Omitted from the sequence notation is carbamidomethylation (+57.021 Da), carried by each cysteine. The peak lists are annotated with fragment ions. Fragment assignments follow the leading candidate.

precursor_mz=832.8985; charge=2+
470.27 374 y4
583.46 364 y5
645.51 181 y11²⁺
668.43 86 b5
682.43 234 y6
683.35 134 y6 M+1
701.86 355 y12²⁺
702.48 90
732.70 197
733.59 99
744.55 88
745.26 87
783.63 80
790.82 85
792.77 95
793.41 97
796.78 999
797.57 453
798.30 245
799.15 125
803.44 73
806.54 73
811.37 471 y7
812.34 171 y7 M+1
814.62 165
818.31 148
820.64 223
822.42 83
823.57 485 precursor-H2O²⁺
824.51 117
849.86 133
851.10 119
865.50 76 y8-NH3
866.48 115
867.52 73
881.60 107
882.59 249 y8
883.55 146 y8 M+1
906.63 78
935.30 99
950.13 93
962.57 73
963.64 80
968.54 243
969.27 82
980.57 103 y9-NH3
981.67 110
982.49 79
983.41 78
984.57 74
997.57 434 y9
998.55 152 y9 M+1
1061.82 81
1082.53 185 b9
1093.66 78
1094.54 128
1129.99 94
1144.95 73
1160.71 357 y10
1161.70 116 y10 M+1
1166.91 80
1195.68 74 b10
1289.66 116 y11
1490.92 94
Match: FDIEYDAEVISAHR
Match confidence: 99%
Chemical formula: C74H109N19O25; Theoretical neutral mass: 1663.7842 Da; Explained intensity: 45%; Bonds covered: 9 of 13; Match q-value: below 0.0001; From protein: N5-carboxyaminoimidazole ribonucleotide mutase (purE, A0A0U3EGU2); Residues: 27-40; Organism: Eubacterium limosum; Residues the ladder does not order: F1-D2, S11-R14

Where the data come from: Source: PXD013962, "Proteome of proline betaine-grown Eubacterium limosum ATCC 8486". Taxonomy: Eubacterium limosum. Recorded for this sample: strain: ATCC 8486; material: cells; medium: defined medium with 50 mM proline betaine; treatment: growth substrate proline betaine. Digestion of the proteins employed trypsin. Mass spectrometer used: Orbitrap Fusion. Low-resolution MS/MS; allow 0.5 m/z on fragment masses.